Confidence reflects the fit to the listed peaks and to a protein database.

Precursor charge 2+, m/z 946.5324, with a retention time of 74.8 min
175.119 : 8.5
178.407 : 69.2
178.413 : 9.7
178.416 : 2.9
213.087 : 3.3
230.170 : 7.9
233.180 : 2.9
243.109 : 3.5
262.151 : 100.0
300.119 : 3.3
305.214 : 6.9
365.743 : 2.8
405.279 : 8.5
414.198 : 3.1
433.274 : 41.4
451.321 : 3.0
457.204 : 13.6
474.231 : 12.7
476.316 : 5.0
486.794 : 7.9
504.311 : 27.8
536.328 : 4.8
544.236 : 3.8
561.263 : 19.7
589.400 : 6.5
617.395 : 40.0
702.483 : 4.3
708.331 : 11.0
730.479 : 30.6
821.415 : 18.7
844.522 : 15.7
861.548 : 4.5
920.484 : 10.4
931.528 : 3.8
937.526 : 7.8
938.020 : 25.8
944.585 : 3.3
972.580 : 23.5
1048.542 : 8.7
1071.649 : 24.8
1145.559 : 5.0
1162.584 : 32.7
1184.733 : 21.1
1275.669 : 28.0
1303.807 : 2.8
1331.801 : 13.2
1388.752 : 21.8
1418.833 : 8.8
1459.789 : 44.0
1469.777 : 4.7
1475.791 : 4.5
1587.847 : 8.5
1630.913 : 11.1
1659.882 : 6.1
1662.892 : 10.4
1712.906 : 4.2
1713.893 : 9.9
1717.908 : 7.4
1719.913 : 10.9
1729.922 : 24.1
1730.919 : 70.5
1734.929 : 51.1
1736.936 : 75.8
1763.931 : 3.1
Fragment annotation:
y1: 175.119
int(PD): 213.087
int(NQ): 243.109
y2: 262.151
int(SPD): 300.119
cleaved tag: 305.214
a1: 405.279
b1: 433.274
y4-17: 457.204
y4: 474.231
a2: 476.316
b2: 504.311
y5-17: 544.236
y5: 561.263
a3: 589.400
b3: 617.395
a4: 702.483
y6: 708.331
b4: 730.479
y7: 821.415
b5: 844.522
y8: 920.484
precursor-18^2+: 937.526
precursor-17^2+: 938.020
a6: 944.585
b6: 972.580
y9: 1048.542
b7: 1071.649
y10-17: 1145.559
y10: 1162.584
b8: 1184.733
y11: 1275.669
a9: 1303.807
b9: 1331.801
y12: 1388.752
b10: 1418.833
y13: 1459.789
b12: 1630.913
Candidate sequences:
1) [TMTpro]-QALINQVLFSPDSR (prob. 99%)
Modified residues: a TMTpro tag on the N-terminus | Precursor error: +0.8 ppm | Intensity explained: 62% | Backbone bonds with an ion: 12 of 13 | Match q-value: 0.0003 | Protein match: Notchless protein homolog 1 (NLE1, Q9NVX2) | Observed mass: 1891.050 Da | Cleavage: one end was not made by the enzyme | Order taken from the database: P11-D12

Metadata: The sample was obtained from Homo sapiens. Protease: trypsin. MS/MS on Orbitrap Fusion Lumos, fragmentation by HCD.